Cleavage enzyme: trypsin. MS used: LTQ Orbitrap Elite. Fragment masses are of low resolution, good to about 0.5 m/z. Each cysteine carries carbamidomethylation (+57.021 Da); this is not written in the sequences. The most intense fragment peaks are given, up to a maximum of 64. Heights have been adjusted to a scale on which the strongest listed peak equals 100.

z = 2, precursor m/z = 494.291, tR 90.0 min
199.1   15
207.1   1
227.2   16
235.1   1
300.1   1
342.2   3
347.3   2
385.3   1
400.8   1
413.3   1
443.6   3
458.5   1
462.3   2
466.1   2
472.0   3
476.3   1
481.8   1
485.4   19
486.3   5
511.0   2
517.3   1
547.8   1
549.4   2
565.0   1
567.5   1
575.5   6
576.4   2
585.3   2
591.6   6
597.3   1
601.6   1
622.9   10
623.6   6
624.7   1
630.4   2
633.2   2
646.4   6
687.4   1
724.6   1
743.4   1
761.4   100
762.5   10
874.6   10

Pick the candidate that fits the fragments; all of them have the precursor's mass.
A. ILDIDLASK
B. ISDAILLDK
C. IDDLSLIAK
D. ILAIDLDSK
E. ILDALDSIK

Option E, ILDALDSIK.

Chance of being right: 0.99
Fragment ions:
* 199.1 = a2
* 227.2 = b2
* 342.2 = b3
* 347.3 = y3
* 462.3 = y4
* 485.4 = prec-H2O 2+
* 575.5 = y5
* 576.4 = y5 iso1
* 646.4 = y6
* 761.4 = y7
* 762.5 = y7 iso1
* 874.6 = y8